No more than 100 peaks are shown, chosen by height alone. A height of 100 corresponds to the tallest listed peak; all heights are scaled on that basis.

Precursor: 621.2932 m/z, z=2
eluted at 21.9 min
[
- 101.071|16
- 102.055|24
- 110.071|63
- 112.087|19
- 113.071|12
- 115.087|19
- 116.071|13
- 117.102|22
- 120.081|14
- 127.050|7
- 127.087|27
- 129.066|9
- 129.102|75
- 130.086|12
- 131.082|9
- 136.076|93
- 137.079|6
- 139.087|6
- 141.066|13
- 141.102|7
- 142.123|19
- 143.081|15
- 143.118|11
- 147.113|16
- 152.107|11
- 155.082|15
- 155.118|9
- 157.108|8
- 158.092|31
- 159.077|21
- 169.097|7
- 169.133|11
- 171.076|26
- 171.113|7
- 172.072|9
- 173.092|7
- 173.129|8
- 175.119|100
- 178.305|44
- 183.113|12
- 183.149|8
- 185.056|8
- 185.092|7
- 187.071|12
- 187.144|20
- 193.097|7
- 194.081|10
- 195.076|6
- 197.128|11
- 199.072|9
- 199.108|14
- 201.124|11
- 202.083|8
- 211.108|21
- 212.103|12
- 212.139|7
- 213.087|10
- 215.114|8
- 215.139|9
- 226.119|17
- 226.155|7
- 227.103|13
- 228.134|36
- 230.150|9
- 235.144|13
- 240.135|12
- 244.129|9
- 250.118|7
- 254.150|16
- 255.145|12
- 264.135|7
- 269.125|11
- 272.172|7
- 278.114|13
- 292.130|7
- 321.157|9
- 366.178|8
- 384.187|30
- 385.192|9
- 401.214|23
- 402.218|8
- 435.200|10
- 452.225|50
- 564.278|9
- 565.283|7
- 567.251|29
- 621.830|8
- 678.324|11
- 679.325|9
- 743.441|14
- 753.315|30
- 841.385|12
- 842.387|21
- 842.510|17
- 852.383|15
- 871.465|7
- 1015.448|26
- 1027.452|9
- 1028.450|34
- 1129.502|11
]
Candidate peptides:
1. LTGEYNYPER [0.99]
Mods: none
Formula: C55H80N14O19
Error: -0.5 ppm
From protein: Titin-like (O3P69_009309, A0AAW0TA07)
Taxon: Scylla paramamosain
Neutral mass: 1240.572 Da
Peaks accounted for: [(102.055, "imm. E"), (112.087, "imm. R-NH3"), (136.076, "imm. Y"), (137.079, "imm. Y+i"), (157.108, "y1-H2O"), (158.092, "y1-NH3"), (175.119, "y1"), (187.144, "a2"), (197.128, "b2-H2O"), (215.139, "b2"), (254.150, "b3-H2O"), (384.187, "y3-NH3"), (385.192, "y3-NH3+i"), (401.214, "y3"), (402.218, "y3+i"), (564.278, "y4"), (565.283, "y4+i"), (678.324, "y5"), (679.325, "y5+i"), (1027.452, "y8")]

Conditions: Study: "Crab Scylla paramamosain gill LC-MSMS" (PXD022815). This sample is of Scylla paramamosain origin. Proteolytic enzyme: trypsin. The instrument in this experiment was Orbitrap Fusion Lumos; ions were fragmented by HCD.